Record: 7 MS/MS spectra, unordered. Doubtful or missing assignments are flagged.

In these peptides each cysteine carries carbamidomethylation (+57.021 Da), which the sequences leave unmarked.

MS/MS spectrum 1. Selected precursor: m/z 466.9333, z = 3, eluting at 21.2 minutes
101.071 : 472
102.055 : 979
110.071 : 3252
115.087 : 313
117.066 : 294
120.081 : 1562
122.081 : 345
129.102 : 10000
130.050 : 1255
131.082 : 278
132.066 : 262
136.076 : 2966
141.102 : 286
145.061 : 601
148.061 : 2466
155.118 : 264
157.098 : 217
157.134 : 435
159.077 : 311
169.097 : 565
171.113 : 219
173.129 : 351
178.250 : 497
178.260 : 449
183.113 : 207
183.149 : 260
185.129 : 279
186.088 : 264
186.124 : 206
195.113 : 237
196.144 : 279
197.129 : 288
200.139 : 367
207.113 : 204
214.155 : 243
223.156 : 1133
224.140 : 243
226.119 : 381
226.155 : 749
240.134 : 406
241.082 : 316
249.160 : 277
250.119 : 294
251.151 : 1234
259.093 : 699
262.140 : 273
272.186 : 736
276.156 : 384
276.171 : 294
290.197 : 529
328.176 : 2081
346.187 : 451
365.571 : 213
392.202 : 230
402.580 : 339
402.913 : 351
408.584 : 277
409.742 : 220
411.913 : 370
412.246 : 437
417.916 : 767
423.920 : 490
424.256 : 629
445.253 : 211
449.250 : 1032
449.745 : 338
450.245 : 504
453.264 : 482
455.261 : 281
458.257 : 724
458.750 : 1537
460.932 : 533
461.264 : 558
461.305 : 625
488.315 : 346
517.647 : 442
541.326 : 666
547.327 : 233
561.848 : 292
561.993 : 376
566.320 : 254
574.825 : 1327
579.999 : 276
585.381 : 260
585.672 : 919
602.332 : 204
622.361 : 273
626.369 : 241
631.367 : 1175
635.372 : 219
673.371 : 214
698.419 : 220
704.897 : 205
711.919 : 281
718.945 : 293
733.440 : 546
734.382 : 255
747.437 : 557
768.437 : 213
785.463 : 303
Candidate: HLAQLRKKFEE [0.95]
Mods: none | Bonds covered: 6 of 10 | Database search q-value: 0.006 | Measured neutral mass: 1397.778 Da
Ions assigned: 148.06 (y1), 574.83 (y9++), 631.37 (y10++), 251.15 (b2), 450.25 (b4), 488.32 (b8++), 561.85 (b9++), 626.37 (b10++), 130.05 (y1-H2O), 259.09 (y2-H2O), 622.36 (y10-H2O++), 223.16 (a2), 460.93 (precursor-H2O+++), 101.07 (immonium Q), 102.06 (immonium E), 110.07 (immonium H), 120.08 (immonium F), 461.26 (precursor-H2O+++ isotope)

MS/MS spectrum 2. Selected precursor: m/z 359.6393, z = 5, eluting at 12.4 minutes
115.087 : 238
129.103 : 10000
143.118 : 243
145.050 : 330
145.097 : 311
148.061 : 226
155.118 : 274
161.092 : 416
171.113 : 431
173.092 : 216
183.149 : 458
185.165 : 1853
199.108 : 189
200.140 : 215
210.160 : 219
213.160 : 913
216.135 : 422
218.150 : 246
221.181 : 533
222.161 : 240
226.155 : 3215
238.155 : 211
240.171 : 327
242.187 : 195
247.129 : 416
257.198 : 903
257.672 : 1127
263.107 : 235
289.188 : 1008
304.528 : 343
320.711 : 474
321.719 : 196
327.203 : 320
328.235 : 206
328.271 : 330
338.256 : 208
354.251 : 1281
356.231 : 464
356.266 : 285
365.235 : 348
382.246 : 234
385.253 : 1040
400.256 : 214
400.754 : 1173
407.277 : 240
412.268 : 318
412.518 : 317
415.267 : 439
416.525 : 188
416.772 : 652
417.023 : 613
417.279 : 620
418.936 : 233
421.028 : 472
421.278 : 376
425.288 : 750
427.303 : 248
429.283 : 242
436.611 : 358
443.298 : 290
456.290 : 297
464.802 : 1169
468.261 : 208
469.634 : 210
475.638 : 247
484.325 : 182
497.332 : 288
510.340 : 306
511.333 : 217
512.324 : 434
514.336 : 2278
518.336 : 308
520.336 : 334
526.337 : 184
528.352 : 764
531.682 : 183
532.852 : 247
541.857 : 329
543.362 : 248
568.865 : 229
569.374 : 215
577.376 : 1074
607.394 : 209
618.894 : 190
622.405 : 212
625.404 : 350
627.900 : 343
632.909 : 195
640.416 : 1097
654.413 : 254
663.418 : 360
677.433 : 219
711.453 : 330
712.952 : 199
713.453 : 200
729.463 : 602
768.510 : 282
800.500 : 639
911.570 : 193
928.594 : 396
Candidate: no peptide assigned
Measured neutral mass: 1793.160 Da

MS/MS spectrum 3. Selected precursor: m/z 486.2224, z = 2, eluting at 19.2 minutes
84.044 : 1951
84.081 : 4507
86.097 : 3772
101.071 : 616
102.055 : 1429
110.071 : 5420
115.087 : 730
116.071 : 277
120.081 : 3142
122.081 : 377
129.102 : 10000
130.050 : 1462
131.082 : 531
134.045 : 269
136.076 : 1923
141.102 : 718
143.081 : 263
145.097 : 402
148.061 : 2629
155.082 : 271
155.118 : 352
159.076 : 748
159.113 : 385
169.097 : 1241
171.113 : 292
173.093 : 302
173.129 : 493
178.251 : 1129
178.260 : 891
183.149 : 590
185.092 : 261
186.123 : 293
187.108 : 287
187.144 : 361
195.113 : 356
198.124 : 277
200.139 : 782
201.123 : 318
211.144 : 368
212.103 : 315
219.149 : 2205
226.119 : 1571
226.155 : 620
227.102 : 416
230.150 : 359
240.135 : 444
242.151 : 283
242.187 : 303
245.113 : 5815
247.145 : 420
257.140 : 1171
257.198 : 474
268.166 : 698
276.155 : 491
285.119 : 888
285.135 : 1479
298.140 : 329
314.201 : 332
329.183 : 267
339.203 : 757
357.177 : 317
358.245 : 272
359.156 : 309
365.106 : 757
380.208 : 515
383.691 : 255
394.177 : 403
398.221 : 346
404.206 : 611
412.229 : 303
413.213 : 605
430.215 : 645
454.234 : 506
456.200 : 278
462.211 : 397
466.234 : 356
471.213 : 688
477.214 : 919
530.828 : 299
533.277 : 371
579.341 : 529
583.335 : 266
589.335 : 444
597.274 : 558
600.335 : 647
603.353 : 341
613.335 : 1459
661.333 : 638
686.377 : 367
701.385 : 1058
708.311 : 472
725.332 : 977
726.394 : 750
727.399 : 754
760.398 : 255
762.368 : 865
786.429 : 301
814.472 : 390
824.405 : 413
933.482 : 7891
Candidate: unassigned
Measured neutral mass: 970.430 Da

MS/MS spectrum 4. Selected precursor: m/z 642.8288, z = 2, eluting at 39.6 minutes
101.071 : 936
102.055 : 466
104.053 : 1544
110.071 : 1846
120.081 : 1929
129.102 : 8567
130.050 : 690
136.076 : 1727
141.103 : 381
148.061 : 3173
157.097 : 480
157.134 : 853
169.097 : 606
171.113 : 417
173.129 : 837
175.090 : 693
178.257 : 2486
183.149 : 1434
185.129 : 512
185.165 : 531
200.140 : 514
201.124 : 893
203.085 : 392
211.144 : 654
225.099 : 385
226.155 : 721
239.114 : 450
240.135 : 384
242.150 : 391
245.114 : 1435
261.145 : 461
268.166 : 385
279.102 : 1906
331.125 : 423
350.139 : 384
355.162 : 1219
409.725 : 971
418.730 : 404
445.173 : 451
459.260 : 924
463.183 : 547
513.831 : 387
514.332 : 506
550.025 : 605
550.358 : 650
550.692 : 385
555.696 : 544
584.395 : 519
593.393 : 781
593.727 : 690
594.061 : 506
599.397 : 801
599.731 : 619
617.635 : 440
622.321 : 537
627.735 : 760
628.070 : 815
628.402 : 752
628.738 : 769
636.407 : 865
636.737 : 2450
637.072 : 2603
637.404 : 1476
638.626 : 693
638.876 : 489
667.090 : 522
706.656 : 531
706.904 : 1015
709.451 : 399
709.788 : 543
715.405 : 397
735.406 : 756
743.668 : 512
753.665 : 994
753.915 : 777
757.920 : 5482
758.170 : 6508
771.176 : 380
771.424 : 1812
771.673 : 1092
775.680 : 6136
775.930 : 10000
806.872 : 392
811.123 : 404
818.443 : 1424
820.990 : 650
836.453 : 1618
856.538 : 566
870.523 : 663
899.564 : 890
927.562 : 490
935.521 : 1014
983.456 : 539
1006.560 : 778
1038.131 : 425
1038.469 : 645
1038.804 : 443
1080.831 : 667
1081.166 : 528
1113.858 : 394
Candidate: LPEQPAVTVAME [0.90]
Mods: none | Bonds covered: 6 of 11 | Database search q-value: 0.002 | Species: Homo sapiens | Measured neutral mass: 1283.643 Da
Ions assigned: 148.06 (y1), 279.10 (y2), 350.14 (y3), 211.14 (b2), 735.41 (b7), 836.45 (b8), 935.52 (b9), 1006.56 (b10), 130.05 (y1-H2O), 818.44 (b8-H2O), 183.15 (a2), 101.07 (immonium Q), 102.06 (immonium E), 104.05 (immonium M)

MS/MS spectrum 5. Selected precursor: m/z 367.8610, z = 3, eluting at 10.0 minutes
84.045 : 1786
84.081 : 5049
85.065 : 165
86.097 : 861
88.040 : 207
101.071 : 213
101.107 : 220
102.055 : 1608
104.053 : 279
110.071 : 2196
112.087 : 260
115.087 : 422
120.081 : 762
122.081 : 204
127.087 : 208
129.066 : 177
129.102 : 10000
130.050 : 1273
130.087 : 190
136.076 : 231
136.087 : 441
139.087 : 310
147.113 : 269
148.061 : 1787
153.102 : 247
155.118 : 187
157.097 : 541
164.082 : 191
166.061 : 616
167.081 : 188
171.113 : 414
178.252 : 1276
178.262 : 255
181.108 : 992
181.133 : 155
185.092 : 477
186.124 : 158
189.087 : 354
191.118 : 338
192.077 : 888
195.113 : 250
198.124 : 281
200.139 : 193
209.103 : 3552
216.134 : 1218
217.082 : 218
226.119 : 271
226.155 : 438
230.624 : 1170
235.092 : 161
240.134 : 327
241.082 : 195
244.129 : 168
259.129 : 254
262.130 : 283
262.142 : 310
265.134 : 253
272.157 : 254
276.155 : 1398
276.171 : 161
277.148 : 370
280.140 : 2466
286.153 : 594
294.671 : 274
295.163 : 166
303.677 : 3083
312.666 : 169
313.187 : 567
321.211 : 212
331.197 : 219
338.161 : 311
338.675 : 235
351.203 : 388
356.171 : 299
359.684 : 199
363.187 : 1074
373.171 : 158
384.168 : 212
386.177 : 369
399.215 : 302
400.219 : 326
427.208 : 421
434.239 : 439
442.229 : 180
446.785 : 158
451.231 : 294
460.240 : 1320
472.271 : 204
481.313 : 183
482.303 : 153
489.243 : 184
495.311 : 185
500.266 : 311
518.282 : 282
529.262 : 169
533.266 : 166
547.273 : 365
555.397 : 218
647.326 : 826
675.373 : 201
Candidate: AHAFKSPSKE [0.99]
Mods: none | Bonds covered: 8 of 9 | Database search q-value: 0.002 | Species: Homo sapiens | Measured neutral mass: 1100.561 Da
Ions assigned: 148.06 (y1), 276.16 (y2), 363.19 (y3), 460.24 (y4), 230.62 (y4++), 547.27 (y5), 675.37 (y6), 209.10 (b2), 280.14 (b3), 427.21 (b4), 130.05 (y1-H2O), 259.13 (y2-NH3), 442.23 (y4-H2O), 529.26 (y5-H2O), 265.13 (y5-H2O++), 262.13 (b3-H2O), 312.67 (b6-H2O++), 181.11 (a2), 399.22 (a4), 313.19 (KSP internal), 356.17 (HAF internal), 400.22 (KSPS internal), 434.24 (AFKS internal), 84.05 (immonium E-H2O), 84.08 (immonium K-NH3), 101.11 (immonium K), 102.06 (immonium E), 110.07 (immonium H), 120.08 (immonium F)

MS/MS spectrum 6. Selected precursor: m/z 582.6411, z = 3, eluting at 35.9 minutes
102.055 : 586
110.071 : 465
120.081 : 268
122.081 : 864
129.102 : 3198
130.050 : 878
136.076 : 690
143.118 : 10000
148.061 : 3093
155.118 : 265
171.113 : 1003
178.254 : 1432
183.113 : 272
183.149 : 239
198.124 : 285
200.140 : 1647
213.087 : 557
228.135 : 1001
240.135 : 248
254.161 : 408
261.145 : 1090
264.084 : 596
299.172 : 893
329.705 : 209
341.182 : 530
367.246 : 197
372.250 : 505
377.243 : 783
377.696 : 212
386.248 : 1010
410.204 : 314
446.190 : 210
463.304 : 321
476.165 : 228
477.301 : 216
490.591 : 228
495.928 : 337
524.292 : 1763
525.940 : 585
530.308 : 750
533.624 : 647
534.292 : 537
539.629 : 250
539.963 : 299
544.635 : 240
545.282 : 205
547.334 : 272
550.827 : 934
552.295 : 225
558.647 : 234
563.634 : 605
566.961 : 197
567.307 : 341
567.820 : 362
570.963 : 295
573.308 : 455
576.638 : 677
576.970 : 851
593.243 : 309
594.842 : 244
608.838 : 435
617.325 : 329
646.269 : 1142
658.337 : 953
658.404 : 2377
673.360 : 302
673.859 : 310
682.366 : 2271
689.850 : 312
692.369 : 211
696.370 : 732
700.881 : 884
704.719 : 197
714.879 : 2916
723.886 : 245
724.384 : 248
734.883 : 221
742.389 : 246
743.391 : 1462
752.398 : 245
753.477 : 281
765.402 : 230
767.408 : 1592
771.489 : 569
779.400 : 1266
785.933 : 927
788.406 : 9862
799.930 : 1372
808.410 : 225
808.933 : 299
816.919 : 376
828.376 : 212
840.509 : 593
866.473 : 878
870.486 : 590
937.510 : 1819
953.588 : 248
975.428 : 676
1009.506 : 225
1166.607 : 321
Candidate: unknown
Measured neutral mass: 1744.901 Da

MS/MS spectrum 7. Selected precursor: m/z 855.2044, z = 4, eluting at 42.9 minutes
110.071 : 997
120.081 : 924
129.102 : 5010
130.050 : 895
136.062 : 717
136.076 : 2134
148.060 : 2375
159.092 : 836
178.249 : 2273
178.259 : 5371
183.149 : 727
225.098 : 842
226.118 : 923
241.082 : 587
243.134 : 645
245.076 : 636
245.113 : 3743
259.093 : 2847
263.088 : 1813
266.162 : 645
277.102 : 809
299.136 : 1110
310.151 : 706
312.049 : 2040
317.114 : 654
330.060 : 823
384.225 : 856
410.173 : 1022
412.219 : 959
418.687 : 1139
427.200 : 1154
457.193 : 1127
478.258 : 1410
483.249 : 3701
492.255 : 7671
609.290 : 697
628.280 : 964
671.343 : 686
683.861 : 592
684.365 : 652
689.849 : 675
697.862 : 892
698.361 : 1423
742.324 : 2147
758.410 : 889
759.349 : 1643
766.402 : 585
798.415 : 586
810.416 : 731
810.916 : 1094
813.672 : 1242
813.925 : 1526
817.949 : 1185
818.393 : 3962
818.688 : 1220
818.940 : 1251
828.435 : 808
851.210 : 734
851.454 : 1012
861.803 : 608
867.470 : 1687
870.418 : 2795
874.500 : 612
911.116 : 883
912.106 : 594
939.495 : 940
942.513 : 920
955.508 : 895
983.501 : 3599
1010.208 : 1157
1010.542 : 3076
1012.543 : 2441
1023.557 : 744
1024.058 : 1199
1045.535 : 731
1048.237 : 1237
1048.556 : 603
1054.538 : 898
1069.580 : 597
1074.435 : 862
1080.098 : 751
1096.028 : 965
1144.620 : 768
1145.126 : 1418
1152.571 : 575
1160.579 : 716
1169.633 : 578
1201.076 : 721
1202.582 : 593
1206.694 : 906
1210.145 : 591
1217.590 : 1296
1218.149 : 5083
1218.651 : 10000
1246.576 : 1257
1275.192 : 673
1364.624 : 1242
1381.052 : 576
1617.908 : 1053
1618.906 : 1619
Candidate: (ac)-SNRNNNKLPSNLPQLQNLIKRDPPAYIEE [0.90]
Mods: acetylation on the N-terminus | Bonds covered: 12 of 28 | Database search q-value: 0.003 | Species: Homo sapiens | Measured neutral mass: 3416.788 Da
Ions assigned: 148.06 (y1), 277.10 (y2), 818.39 (y7), 1012.54 (y17++), 1169.63 (y20++), 1218.15 (y21++), 130.05 (b1), 628.28 (b5), 742.32 (b6), 870.42 (b7), 983.50 (b8), 492.26 (b8++), 697.86 (b12++), 810.42 (b14++), 867.47 (b22+++), 1010.21 (b26+++), 259.09 (y2-H2O), 955.51 (y16-NH3++), 427.20 (b7-NH3++), 483.25 (b8-H2O++), 299.14 (PSN internal), 412.22 (LPSN internal), 671.34 (PPAYIE internal), 136.08 (immonium Y), 698.36 (b12++ isotope), 810.92 (b14++ isotope), 1010.54 (b26+++ isotope), 1218.65 (y21++ isotope)

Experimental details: The sample originates from Homo sapiens. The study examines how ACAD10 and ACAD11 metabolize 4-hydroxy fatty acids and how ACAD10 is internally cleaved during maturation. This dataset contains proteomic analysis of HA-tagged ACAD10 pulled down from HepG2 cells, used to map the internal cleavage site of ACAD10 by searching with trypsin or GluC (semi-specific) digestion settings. HA/SBP-tagged ACAD10 affinity-purified from HepG2 lysate with anti-HA or streptavidin beads; S-Trap digestion with trypsin/LysC; nano-LC reversed-phase C18 gradient; Orbitrap Fusion Lumos DDA with HCD, Orbitrap MS1/MS2; Proteome Discoverer Sequest search. Recorded for this sample: material: cell lysate affinity pull-down; extract: anti-HA pull-down. Protein cleavage by Glu-C. These are HCD spectra acquired on Orbitrap Fusion Lumos.